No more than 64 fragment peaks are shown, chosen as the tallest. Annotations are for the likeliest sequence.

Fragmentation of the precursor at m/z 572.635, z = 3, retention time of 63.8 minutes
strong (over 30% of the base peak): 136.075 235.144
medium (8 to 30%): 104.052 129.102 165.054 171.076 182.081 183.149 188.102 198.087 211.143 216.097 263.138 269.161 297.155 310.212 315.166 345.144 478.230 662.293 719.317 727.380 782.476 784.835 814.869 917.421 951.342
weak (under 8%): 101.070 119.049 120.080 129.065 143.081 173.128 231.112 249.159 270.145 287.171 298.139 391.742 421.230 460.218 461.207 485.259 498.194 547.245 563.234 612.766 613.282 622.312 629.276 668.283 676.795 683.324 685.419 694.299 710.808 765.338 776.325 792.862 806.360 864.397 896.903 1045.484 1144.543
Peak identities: Q immonium 101.070, F immonium 120.080, y1-H2O 129.102, Y immonium 136.075, a2 235.144, b2 263.138, internal VQS-H2O 297.155, internal VPL 310.212, internal VQS 315.166, y3 421.230, y12 3+ 485.259, y10 2+ 622.312, y5 683.324, y12 2+ 727.380, y7 917.421, y8 1045.484, y9 1144.543
Sequences that fit:
- YVPLVVQSFFDHHK	0.99
Formula: C83H118N20O20; Monoisotopic mass: 1714.8831 Da; Share of listed intensity explained: 41%; Backbone bonds with an ion: 7 of 13; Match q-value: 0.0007; Order not fixed by the main ion series: Y1-V2, P3-L4, S8-F9, F10-D11, H12-K14

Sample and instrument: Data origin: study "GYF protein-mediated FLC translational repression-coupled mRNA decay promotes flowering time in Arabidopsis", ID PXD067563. Taxon: Arabidopsis thaliana. Recorded for this sample: material: seedlings; time: 1 week old; genotype: gyf-1 complemented with pGYF1-GYF1-GFP; treatment: GFP-Trap pull-down; extract: GFP-Trap immunoprecipitate, on-bead digest. Proteolysis was carried out with trypsin. Fragmentation was carried out by HCD, with Orbitrap Eclipse as the instrument.